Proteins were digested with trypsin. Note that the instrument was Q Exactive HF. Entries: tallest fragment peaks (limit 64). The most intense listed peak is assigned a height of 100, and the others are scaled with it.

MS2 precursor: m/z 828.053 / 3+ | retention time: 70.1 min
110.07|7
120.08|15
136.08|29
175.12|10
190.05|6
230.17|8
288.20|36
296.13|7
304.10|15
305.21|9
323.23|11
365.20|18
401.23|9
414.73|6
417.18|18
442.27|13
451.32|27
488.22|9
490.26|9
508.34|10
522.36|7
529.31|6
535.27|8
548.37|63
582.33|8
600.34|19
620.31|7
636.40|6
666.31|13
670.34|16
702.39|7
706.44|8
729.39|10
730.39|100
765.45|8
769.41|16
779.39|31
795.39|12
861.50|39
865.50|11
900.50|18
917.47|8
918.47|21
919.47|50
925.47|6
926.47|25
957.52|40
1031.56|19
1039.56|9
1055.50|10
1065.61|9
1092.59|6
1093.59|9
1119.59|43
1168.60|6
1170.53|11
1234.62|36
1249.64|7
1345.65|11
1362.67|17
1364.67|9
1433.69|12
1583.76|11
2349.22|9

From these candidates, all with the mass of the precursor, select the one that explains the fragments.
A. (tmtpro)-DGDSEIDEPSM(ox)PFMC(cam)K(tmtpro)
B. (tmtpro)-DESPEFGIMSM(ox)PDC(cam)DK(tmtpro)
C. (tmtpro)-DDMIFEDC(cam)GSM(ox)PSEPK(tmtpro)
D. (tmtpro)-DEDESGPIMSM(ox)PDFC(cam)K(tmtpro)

(C)
b and y ions with a match: 1 for A, 1 for B, 9 for C and 1 for D.

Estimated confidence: 99%
Fragment matches:
- 120.08: F immonium
- 305.21: intact tag
- 451.32: y1
- 535.27: b2
- 548.37: y2
- 666.31: b3
- 779.39: b4
- 861.50: y5
- 926.47: b5
- 1055.50: b6
- 1170.53: b7
Looks chimeric with: (tmtpro)-HSAEVAGYQDSIGQLESDLR [z=3] - y1 175.12, y2 288.20, y4 490.26, b2 529.31, b3 600.34, b4 729.39, y8 917.47